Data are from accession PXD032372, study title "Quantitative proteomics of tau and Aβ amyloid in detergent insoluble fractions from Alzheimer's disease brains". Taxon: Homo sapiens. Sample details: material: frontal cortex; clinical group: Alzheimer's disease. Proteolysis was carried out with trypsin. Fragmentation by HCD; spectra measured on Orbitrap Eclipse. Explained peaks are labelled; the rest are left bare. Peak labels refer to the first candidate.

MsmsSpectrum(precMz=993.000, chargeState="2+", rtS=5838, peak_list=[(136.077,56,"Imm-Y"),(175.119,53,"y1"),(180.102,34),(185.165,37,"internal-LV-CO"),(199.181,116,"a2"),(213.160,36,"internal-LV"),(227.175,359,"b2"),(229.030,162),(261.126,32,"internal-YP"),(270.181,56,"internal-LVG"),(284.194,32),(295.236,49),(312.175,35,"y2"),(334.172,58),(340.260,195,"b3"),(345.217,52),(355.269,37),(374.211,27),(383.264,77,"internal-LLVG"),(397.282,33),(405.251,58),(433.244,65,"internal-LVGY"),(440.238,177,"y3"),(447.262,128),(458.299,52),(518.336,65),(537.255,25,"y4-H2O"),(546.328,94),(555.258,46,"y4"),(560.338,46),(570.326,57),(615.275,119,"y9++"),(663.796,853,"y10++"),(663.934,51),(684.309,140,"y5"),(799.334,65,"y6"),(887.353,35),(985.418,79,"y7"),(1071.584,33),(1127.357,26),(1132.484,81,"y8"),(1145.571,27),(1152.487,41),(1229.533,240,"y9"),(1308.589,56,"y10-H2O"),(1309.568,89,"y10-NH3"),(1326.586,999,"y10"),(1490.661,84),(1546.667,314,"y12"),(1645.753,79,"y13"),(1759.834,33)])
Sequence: ILLVGYPPFWDEDQHR
Match probability: 0.99
Modifications: none | Elemental formula: C94H133N23O25 | Theoretical neutral mass: 1983.9843 Da | Explained intensity: 77% | Precursor neutral mass: 1983.985 Da | Order not fixed by the main ion series: G5-Y6